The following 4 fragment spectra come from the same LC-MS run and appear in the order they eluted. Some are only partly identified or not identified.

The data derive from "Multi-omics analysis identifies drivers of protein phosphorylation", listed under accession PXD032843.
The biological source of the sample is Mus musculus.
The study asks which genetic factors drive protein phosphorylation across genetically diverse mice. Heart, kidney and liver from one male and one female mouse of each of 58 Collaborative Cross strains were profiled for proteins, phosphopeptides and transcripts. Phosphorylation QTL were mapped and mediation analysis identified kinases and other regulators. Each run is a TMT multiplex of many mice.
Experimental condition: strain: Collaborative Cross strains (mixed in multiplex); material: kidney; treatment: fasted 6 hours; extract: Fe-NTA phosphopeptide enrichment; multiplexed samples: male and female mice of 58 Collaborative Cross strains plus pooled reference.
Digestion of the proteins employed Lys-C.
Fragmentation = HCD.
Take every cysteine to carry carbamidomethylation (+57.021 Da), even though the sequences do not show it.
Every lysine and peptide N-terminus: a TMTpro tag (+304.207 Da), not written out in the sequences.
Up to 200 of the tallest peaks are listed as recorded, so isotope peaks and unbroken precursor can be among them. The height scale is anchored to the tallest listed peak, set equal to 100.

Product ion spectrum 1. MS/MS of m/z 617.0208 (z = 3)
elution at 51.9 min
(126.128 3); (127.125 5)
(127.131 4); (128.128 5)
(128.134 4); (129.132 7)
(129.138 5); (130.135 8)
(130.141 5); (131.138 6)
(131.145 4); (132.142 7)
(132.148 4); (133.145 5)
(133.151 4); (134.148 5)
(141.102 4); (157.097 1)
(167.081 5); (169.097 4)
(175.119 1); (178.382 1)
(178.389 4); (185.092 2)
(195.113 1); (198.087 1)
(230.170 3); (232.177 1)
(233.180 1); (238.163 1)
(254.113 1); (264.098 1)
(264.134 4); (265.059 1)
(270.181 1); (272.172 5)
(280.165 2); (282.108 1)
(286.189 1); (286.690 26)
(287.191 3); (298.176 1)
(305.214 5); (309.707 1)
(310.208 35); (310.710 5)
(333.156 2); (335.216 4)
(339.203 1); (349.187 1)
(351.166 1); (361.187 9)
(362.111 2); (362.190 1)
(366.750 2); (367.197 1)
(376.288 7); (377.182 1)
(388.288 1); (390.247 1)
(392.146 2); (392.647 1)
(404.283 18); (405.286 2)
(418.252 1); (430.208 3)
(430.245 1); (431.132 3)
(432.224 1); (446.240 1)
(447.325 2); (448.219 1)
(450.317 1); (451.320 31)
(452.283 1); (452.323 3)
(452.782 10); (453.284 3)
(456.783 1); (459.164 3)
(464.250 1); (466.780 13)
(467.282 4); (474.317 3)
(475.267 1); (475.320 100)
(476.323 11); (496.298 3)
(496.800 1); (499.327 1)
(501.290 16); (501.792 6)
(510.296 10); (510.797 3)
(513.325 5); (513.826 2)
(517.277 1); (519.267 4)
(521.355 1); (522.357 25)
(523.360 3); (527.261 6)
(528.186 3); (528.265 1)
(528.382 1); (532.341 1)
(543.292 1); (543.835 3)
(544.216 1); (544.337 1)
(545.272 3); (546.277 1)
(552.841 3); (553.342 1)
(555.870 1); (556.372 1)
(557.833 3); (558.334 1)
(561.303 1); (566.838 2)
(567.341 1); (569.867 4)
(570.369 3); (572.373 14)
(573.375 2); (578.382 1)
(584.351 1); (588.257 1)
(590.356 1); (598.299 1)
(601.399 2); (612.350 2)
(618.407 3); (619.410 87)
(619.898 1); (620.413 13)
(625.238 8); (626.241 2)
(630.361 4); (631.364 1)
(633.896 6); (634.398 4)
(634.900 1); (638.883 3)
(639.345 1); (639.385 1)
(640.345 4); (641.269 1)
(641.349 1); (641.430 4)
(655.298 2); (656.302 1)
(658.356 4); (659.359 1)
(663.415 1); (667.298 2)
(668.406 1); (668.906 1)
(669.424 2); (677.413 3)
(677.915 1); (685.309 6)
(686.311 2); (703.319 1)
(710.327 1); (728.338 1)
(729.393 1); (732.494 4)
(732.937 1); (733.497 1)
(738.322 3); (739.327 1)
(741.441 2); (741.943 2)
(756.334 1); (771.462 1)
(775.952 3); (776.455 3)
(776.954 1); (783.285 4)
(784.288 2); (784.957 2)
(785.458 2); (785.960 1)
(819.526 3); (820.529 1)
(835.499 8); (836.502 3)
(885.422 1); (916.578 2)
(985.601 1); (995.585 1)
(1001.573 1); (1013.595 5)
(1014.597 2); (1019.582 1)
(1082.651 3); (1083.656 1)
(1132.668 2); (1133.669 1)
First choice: VAPPPS(ph)PSLPAK
Reliability: 0.99
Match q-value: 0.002
Marked peaks: 126.128 reporter, 127.125 reporter, 127.131 reporter, 128.128 reporter, 128.134 reporter, 129.132 reporter, 129.138 reporter, 130.135 reporter, 130.141 reporter, 131.138 reporter, 131.145 reporter, 132.142 reporter, 132.148 reporter, 133.145 reporter, 133.151 reporter, 134.148 reporter, 141.102 internal AP-28, 157.097 internal PS-28, 167.081 internal PS-18, 169.097 internal AP, 185.092 internal PS, 195.113 internal PP, 265.059 internal PS(ph), 280.165 internal PSL-18, 298.176 internal PSL, 305.214 tag ion, 310.208 y3^2, 310.710 y3^2 iso1, 362.111 internal PPS(ph), 366.750 y4^2, 376.288 a1, 404.283 b1, 405.286 b1 iso1, 447.325 a2, 451.320 y1, 452.323 y1 iso1, 459.164 internal PPPS(ph), 475.320 b2, 476.323 b2 iso1, 522.357 y2, 523.360 y2 iso1, 572.373 b3, 573.375 b3 iso1, 590.356 y9-98^2, 601.399 y3-18, 619.410 y3, 620.413 y3 iso1, 638.883 y10-98^2, 639.345 y9^2, 639.385 y10-98^2 iso1, 641.430 a4, 669.424 b4, 732.494 y4, 733.497 y4 iso1, 819.526 y5, 820.529 y5 iso1, 835.499 b6-98, 836.502 b6-98 iso1, 916.578 y6, 985.601 y7-98, 1019.582 b8-98, 1082.651 y8-98, 1083.656 y8-98 iso1, 1132.668 b9-98, 1133.669 b9-98 iso1

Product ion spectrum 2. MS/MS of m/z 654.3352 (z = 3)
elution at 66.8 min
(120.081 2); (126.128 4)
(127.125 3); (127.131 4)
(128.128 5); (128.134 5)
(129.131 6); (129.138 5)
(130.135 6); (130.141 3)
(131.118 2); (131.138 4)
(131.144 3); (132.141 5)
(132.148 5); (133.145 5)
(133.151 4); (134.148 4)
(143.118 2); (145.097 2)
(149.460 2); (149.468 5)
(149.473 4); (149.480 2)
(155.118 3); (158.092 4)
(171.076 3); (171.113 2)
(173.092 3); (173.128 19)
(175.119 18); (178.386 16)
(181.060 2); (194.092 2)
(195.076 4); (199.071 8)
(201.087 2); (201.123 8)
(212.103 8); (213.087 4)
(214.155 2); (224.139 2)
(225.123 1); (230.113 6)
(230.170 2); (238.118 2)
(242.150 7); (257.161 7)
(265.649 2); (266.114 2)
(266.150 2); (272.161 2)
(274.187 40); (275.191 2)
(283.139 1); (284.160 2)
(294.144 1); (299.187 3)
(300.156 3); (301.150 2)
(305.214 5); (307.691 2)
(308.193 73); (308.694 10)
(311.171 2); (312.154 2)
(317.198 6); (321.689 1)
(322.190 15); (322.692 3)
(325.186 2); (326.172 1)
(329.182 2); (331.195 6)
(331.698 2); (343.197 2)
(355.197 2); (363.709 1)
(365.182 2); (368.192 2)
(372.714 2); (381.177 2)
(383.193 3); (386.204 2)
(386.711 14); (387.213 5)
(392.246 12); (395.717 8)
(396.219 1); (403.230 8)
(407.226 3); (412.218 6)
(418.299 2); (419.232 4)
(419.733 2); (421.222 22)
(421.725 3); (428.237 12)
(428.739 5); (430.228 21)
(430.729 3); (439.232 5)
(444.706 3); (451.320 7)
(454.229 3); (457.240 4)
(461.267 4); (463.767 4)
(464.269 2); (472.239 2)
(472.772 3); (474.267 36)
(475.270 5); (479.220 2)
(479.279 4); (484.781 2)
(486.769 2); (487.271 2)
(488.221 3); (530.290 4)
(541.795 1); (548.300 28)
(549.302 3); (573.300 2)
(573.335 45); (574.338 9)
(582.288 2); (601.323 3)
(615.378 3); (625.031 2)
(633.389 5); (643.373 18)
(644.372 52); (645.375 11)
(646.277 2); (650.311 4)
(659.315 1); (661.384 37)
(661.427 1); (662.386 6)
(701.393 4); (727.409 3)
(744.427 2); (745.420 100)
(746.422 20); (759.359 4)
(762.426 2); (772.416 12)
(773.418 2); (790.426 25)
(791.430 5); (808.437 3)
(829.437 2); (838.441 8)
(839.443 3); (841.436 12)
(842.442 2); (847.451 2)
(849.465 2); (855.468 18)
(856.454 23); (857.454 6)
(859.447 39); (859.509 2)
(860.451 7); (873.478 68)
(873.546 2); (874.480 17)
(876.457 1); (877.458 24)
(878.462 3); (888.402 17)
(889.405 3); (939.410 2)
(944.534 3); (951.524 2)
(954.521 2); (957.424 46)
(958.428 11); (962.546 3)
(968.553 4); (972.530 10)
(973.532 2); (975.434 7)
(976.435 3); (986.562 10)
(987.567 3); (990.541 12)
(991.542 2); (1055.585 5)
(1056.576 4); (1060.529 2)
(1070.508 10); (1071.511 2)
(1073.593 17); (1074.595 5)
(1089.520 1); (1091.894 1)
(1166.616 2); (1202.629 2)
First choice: SSS(ph)LESLQTAVAEVR
Reliability: 0.90
Could also be: SS(ph)SLESLQTAVAEVR, probability 0.05
Marked peaks (first sequence): 126.128 reporter, 127.125 reporter, 127.131 reporter, 128.128 reporter, 128.134 reporter, 129.131 reporter, 129.138 reporter, 130.135 reporter, 130.141 reporter, 131.138 reporter, 131.144 reporter, 132.141 reporter, 132.148 reporter, 133.145 reporter, 133.151 reporter, 134.148 reporter, 143.118 internal AV-28, 145.097 internal TA-28, 158.092 y1-17, 171.113 internal AV, 173.092 internal TA, 173.128 internal SL-28, 175.119 y1, 201.087 internal AE, 201.123 internal SL, 212.103 internal QT-18, 214.155 internal LQ-28, 230.113 internal QT, 242.150 internal LQ, 257.161 y2-17, 272.161 internal TAV, 274.187 y2, 275.191 y2 iso1, 283.139 internal QTA-18, 300.156 internal VAE, 301.150 internal QTA, 305.214 tag ion, 311.171 internal SLQ-18, 325.186 internal LQT-18, 329.182 internal SLQ, 343.197 internal LQT, 386.204 y3-17, 392.246 b1, 403.230 y3, 428.237 y8-18^2, 428.739 y8-18^2 iso1, 430.228 internal SLQT, 457.240 y4-17, 461.267 b2-18, 474.267 y4, 475.270 y4 iso1, 479.279 b2, 484.781 y9-18^2, 548.300 b3-98, 549.302 b3-98 iso1, 573.335 y5, 574.338 y5 iso1, 644.372 y6, 645.375 y6 iso1, 646.277 b3, 661.384 b4-98, 662.386 b4-98 iso1, 727.409 y7-18, 745.420 y7, 746.422 y7 iso1, 759.359 b4, 790.426 b5-98, 791.430 b5-98 iso1, 855.468 y8-18, 856.454 y8-17, 857.454 y8-17 iso1, 873.478 y8, 874.480 y8 iso1, 877.458 b6-98, 878.462 b6-98 iso1, 888.402 b5, 889.405 b5 iso1, 957.424 b6-18, 958.428 b6-18 iso1, 968.553 y9-18, 975.434 b6, 976.435 b6 iso1, 986.562 y9, 987.567 y9 iso1, 990.541 b7-98, 991.542 b7-98 iso1, 1055.585 y10-18, 1056.576 y10-18 iso1, 1070.508 b7-18, 1071.511 b7-18 iso1, 1073.593 y10, 1074.595 y10 iso1, 1202.629 y11

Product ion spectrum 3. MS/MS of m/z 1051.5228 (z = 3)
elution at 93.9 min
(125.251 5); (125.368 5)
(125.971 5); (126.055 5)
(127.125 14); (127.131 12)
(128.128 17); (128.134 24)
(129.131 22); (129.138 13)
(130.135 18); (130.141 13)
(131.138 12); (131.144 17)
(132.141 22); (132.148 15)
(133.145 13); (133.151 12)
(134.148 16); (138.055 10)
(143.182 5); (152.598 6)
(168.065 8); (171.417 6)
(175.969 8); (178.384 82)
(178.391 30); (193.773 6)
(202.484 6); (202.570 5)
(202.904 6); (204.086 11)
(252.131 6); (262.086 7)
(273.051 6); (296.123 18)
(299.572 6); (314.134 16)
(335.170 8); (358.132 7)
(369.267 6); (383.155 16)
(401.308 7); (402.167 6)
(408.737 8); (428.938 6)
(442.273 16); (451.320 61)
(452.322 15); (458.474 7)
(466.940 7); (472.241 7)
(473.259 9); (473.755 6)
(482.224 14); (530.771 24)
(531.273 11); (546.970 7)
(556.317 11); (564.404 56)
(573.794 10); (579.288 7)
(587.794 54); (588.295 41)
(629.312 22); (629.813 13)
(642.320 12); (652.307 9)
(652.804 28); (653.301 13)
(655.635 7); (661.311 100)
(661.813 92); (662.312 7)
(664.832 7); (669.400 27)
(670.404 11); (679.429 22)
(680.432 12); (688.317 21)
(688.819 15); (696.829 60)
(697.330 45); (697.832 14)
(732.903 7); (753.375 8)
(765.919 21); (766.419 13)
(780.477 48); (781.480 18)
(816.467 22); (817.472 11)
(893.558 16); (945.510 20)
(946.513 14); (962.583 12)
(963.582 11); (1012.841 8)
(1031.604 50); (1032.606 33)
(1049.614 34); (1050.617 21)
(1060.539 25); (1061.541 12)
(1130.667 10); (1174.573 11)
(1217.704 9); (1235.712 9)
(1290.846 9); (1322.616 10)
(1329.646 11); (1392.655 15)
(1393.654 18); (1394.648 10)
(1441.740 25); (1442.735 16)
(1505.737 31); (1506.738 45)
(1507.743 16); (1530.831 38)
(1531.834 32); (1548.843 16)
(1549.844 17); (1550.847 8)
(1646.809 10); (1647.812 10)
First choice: HNLFEDNM(ox)ALPSESVS(ph)SLTDLK picked at isotope +1
Reliability: 0.85
Could also be: HNLFEDNM(ox)ALPSES(ph)VSSLTDLK picked at isotope +1, probability 0.05
Marked peaks (first sequence): 127.125 reporter, 127.131 reporter, 128.128 reporter, 128.134 reporter, 129.131 reporter, 129.138 reporter, 130.135 reporter, 130.141 reporter, 131.138 reporter, 131.144 reporter, 132.141 reporter, 132.148 reporter, 133.145 reporter, 133.151 reporter, 134.148 reporter, 262.086 internal NM(ox), 296.123 internal PSE-18, 314.134 internal PSE, 408.737 b4^2, 442.273 b1, 451.320 y1, 452.322 y1 iso1, 473.259 b5^2, 473.755 b5^2 iso1, 530.771 b6^2, 531.273 b6^2 iso1, 556.317 b2, 564.404 y2, 587.794 b7^2, 588.295 b7^2 iso1, 652.307 b8-18^2, 652.804 b8-17^2, 653.301 b8-17^2 iso1, 661.311 b8^2, 661.813 b8^2 iso1, 662.312 b8^2 iso2, 669.400 b3, 670.404 b3 iso1, 679.429 y3, 680.432 y3 iso1, 688.317 b9-17^2, 688.819 b9-17^2 iso1, 696.829 b9^2, 697.330 b9^2 iso1, 697.832 b9^2 iso2, 753.375 b10^2, 780.477 y4, 781.480 y4 iso1, 816.467 b4, 817.472 b4 iso1, 893.558 y5, 945.510 b5, 946.513 b5 iso1, 962.583 y6-18, 963.582 y6-18 iso1, 1049.614 y7-98, 1050.617 y7-98 iso1, 1060.539 b6, 1061.541 b6 iso1, 1174.573 b7, 1235.712 y9-98, 1392.655 b9, 1393.654 b9 iso1, 1394.648 b9 iso2, 1441.740 b10-64, 1442.735 b10-64 iso1, 1505.737 b10, 1506.738 b10 iso1, 1507.743 b10 iso2, 1548.843 y12-98, 1549.844 y12-98 iso1, 1550.847 y12-98 iso2, 1646.809 y12, 1647.812 y12 iso1

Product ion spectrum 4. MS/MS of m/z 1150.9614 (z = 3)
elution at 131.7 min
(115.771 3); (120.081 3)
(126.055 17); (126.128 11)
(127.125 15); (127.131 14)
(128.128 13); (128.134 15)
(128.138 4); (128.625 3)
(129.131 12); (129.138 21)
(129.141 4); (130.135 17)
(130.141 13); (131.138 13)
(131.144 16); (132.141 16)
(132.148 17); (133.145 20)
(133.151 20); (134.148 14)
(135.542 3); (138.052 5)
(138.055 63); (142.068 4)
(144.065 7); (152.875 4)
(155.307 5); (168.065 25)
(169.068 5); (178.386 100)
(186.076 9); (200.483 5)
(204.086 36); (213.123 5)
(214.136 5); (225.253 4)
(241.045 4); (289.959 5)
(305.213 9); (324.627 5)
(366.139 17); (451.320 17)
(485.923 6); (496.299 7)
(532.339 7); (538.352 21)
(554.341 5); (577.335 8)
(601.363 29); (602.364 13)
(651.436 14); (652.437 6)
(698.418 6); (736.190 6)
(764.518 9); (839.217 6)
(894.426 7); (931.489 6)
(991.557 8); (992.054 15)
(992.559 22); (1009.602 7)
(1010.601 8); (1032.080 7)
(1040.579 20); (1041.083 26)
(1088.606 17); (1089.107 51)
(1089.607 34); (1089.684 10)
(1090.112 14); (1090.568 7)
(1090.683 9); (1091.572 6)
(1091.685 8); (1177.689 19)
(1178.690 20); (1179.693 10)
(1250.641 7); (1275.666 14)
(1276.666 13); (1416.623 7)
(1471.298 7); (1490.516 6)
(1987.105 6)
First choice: NLS(ph)PPLTPAPPPPTPLEEEPEVLLSK
Reliability: 0.80
Could also be: NLSPPLT(ph)PAPPPPTPLEEEPEVLLSK, probability 0.10
Marked peaks (first sequence): 126.128 reporter, 127.125 reporter, 127.131 reporter, 128.128 reporter, 128.134 reporter, 128.138 reporter, 129.131 reporter, 129.138 reporter, 129.141 reporter, 130.135 reporter, 130.141 reporter, 131.138 reporter, 131.144 reporter, 132.141 reporter, 132.148 reporter, 133.145 reporter, 133.151 reporter, 134.148 reporter, 305.213 tag ion, 451.320 y1, 532.339 b2, 538.352 y2, 577.335 internal PPLTPA, 601.363 b3-98, 602.364 b3-98 iso1, 651.436 y3, 652.437 y3 iso1, 698.418 b4-98, 764.518 y4, 991.557 y15^2, 992.054 y15^2 iso1, 992.559 y15^2 iso2, 1009.602 b7-98, 1010.601 b7-98 iso1, 1088.606 y17^2, 1089.684 y7, 1090.683 y7 iso1, 1091.685 y7 iso2, 1177.689 b9-98, 1178.690 b9-98 iso1, 1179.693 b9-98 iso2, 1275.666 b9, 1276.666 b9 iso1